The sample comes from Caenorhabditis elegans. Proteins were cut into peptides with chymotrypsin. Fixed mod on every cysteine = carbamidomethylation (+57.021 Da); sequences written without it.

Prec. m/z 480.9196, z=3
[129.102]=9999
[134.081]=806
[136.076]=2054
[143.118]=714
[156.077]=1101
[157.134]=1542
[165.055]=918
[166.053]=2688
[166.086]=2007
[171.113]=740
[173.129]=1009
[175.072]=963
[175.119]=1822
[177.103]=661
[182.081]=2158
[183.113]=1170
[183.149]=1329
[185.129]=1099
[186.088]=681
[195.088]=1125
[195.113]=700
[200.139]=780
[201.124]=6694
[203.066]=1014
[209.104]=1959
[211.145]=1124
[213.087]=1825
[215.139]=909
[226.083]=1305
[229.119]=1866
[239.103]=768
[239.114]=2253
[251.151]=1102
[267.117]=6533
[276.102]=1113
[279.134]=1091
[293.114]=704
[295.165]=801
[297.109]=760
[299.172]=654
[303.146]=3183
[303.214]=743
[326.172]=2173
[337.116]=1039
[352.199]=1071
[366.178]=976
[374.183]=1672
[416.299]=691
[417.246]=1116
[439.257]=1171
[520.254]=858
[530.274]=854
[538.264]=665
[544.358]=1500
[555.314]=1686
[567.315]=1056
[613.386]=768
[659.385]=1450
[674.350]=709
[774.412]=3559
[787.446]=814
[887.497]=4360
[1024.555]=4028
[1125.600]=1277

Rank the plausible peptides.
1) SDITHLDDQIKR, probability 0.99

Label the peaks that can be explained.
y7 at 887.497, y8 at 1024.555, y6 at 774.412, y1 at 175.119, y4 at 544.358, y5 at 659.385, y9 at 1125.600, int(ITH) at 352.199, b2 at 203.066, int(HLD) at 366.178, a2 at 175.072, y3-17^2+ at 200.139, y2 at 303.214, y3 at 416.299

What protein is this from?
Protein clpf-1 (clpf-1, P52874), residues 417 to 428.

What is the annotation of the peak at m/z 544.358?
m/z 544.358 is due to y4, that is, the last 4 residues (QIKR), charge 1+.

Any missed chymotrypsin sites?
1 in total, after L6.

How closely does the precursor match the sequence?
Error +0.1 ppm vs. calculated m/z 480.9196.